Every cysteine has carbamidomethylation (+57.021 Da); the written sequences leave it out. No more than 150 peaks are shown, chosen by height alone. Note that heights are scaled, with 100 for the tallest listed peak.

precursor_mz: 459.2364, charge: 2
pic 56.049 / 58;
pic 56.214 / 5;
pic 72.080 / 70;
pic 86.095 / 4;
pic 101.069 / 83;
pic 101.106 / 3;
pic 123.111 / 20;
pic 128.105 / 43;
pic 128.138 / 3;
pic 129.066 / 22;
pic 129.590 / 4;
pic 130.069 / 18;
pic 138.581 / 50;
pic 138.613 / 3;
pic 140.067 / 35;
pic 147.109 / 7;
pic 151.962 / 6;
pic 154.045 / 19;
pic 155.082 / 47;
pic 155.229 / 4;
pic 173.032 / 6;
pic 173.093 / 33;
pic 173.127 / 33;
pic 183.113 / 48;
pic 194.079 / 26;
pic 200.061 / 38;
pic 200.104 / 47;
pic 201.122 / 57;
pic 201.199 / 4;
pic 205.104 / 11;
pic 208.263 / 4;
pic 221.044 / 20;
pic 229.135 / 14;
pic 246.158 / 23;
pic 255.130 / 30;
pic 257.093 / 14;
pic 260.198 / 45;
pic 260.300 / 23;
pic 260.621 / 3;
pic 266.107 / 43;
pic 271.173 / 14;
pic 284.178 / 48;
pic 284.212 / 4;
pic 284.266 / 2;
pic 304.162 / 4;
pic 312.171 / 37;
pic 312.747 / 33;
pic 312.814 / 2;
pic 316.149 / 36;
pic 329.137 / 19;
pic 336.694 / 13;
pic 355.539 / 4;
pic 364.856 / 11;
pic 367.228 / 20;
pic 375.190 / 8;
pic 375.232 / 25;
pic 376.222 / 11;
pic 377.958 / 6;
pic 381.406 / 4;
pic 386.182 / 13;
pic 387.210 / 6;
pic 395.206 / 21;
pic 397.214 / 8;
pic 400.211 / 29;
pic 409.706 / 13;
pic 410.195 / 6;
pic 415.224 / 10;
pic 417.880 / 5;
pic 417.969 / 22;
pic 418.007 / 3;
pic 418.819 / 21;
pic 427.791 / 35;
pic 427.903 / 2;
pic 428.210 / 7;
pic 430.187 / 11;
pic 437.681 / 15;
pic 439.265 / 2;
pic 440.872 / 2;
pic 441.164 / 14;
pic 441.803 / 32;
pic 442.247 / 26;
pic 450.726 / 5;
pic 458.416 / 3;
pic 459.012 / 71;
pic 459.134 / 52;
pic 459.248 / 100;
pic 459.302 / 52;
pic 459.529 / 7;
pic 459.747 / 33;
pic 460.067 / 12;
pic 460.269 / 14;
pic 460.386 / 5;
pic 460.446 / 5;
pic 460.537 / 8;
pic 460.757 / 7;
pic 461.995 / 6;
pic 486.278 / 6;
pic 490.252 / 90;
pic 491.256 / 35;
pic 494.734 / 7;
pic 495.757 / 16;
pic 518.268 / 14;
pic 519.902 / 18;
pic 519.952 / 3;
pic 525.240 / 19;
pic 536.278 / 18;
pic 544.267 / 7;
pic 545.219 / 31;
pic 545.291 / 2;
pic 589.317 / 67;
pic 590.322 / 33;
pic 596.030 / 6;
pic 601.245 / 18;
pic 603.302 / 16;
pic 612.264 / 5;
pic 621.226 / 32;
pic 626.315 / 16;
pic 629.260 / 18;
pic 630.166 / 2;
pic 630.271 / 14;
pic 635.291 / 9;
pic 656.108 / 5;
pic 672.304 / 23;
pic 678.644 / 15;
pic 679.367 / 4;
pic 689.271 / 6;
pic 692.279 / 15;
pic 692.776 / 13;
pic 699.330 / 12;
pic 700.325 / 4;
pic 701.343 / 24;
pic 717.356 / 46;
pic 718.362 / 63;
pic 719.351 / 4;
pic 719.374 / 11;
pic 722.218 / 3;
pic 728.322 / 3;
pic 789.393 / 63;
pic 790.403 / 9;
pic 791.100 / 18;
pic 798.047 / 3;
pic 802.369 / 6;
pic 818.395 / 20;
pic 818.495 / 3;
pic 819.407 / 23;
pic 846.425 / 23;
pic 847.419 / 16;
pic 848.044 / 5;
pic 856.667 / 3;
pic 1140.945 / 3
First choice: VTDNLEAR
Confidence: 0.95
Elemental formula: C37H64N12O15
Matched intensity: 13%
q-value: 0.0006
Taxon: Haloferax mediterranei
Precursor neutral mass: 916.458 Da
Residues the ladder does not order: A7-R8
Ions assigned: 72.080 imm. V, 201.122 b2, 183.113 b2-H2O, 717.356 y6, 316.149 b3, 173.127 a2, 246.158 y2, 818.395 y7, 409.706 y7 2+, 699.330 y6-H2O, 430.187 b4, 375.190 y3, 450.726 prec-NH3 2+, 86.095 imm. L/I

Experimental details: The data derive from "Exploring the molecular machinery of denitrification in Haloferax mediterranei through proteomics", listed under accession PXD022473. Sampled organism(s): Haloferax mediterranei ATCC 33500. Recorded for this sample: strain: R-4 (ATCC 33500); material: membrane fraction (detergent micelles); genotype: wild type; treatment: anaerobic with 50 mM nitrate (denitrifying); time: 6 days anaerobic incubation; medium: 20% salt water with 0.5% yeast extract; extract: Triton X-100 solubilised membrane proteins; method: reversed-phase peptide LC, positive ESI QTOF, Auto MS/MS. Proteolysis was carried out with trypsin. Fragmented using CID.